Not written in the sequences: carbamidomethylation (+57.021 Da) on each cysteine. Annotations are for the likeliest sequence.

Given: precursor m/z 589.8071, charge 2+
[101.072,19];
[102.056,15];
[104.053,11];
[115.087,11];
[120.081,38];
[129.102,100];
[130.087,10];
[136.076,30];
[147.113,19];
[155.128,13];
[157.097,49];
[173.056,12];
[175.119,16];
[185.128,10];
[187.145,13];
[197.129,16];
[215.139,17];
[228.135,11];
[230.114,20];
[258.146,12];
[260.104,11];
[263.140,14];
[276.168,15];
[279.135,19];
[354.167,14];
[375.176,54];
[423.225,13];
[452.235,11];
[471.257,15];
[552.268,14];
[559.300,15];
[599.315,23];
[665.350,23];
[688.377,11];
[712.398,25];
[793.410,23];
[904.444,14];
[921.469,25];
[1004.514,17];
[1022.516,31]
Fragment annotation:
m/z 101.072: imm Q
m/z 102.056: imm E
m/z 120.081: imm F
m/z 129.102: a1
m/z 130.087: y1-NH3
m/z 147.113: y1
m/z 157.097: b1
m/z 230.114: internal TQ
m/z 258.146: b2
m/z 423.225: y3
m/z 452.235: y7-H2O^2
m/z 471.257: internal TQQL
m/z 552.268: y4
m/z 665.350: y5
m/z 793.410: y6
m/z 904.444: y7-NH3
m/z 921.469: y7
m/z 1004.514: y8-H2O
m/z 1022.516: y8
Sequences that fit:
1. (carb)-LTQQLEFEK	near certain
Mods: carbamylation on the N-terminus; Monoisotopic mass: 1177.5979 Da; Intensity explained: 56%; Protein match: CTTNBP2 N-terminal-like protein (CTTNBP2NL, Q9P2B4); Observed mass: 1177.600 Da; Order not shown by the fragments: F7-E8

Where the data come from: Species of origin: Homo sapiens. Sample details: material: cells; strain: 143B.TK- and its rho0 derivative (mixed); method: SILAC labelling, Q Exactive; silac mix: rho0 cells versus parental 143B.TK- cells. For digestion, trypsin was used. Dissociation method: HCD.